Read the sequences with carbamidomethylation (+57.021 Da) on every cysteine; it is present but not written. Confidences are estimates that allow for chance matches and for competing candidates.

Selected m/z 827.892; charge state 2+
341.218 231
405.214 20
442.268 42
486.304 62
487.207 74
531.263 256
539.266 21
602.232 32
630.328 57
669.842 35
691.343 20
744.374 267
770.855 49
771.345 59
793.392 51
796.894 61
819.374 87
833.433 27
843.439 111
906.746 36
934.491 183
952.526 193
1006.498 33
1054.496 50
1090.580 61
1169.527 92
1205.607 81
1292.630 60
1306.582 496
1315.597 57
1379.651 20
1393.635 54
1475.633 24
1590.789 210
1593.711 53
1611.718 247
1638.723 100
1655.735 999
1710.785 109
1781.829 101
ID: STSSSDGVTYDITPPK
Confidence: 0.99
Alternative assignments: n/a
Modified residues: none
Calculated monoisotopic mass: 1653.7734 Da
Explained intensity: 16%
Bond coverage: 8 of 15
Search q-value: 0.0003
Protein's organism: Nematostella vectensis
Precursor neutral mass: 1653.769 Da
Matched peaks:
341.218 231 y3
405.214 20 ?
442.268 42 y4
486.304 62 ?
487.207 74 ?
531.263 256 ?
539.266 21 ?
602.232 32 ?
630.328 57 ?
669.842 35 ?
691.343 20 ?
744.374 267 ?
770.855 49 ?
771.345 59 ?
793.392 51 ?
796.894 61 ?
819.374 87 parent-NH3 2+
833.433 27 y7
843.439 111 ?
906.746 36 ?
934.491 183 y8
952.526 193 ?
1006.498 33 ?
1054.496 50 ?
1090.580 61 y10
1169.527 92 ?
1205.607 81 y11
1292.630 60 y12
1306.582 496 ?
1315.597 57 ?
1379.651 20 y13
1393.635 54 ?
1475.633 24 ?
1590.789 210 ?
1593.711 53 ?
1611.718 247 ?
1638.723 100 ?
1655.735 999 ?
1710.785 109 ?
1781.829 101 ?

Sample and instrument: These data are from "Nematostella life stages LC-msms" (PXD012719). Species sampled: Nematostella vectensis. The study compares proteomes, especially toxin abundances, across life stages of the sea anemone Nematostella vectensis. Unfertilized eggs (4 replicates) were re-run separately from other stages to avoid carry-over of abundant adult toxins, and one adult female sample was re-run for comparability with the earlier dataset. Proteins were subjected to digestion with trypsin. Acquisition instrument: Q Exactive. Charge deconvolution was applied to those fragments whose charge was readable.